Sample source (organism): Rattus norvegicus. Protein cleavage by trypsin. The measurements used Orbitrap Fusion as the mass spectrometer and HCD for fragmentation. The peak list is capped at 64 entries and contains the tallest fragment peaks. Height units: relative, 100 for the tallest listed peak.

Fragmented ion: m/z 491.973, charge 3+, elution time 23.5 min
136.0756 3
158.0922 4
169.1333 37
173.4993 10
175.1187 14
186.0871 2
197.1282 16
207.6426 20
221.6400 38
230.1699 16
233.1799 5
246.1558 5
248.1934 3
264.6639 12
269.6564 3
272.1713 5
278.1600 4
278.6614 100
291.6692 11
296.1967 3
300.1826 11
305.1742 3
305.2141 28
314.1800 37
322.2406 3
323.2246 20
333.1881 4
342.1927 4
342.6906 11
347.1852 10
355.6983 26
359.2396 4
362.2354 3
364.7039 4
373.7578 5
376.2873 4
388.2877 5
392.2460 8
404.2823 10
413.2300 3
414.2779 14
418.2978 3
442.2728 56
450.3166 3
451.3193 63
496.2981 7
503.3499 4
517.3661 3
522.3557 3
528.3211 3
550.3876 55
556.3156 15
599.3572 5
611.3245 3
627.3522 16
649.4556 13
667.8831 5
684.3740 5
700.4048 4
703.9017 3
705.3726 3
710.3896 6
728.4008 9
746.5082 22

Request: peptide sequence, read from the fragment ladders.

Precursor (3+) at m/z 491.973: neutral mass 1472.897 Da.

The y series goes from the C-terminus, and its starting value is water plus a proton (19.018):
y1 451.3193: +432.3015 = K(+304.21)
y2 550.3876: +99.0683 = V
y3 649.4556: +99.0680 = V
y4 746.5082: +97.0526 = P
Difference between MH+ and the last y ion: 727.40 = an open gap

For the b series, read from the N-terminus and start from a proton (1.007):
b1 442.2728: +441.2655 = H with the terminal +304.21
b2 556.3156: +114.0428 = N
b3 627.3522: +71.0366 = A
b4 728.4008: +101.0486 = T

The matched peptide reads (tmtpro)-HNATPVVK(tmtpro) and has a calculated mass of 1472.896 Da.

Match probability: 99%
Marked peaks: 278.6614 -> b2 2+, 451.3193 -> y1, 442.2728 -> b1, 550.3876 -> y2, 221.6400 -> b1 2+, 169.1333 -> PV-CO internal, 314.1800 -> b3 2+, 305.2141 -> intact tag, 355.6983 -> b4-H2O 2+, 746.5082 -> y4, 197.1282 -> PV internal, 627.3522 -> b3, 556.3156 -> b2, 414.2779 -> a1, 649.4556 -> y3, 728.4008 -> b4, 710.3896 -> b4-H2O, 373.7578 -> y4 2+, 599.3572 -> a3, 700.4048 -> a4, 158.0922 -> NA-CO internal, 364.7039 -> b4 2+, 528.3211 -> a2, 296.1967 -> PVV internal, 413.2300 -> b5 2+, 269.6564 -> b2-H2O 2+, 305.1742 -> b3-H2O 2+, 186.0871 -> NA internal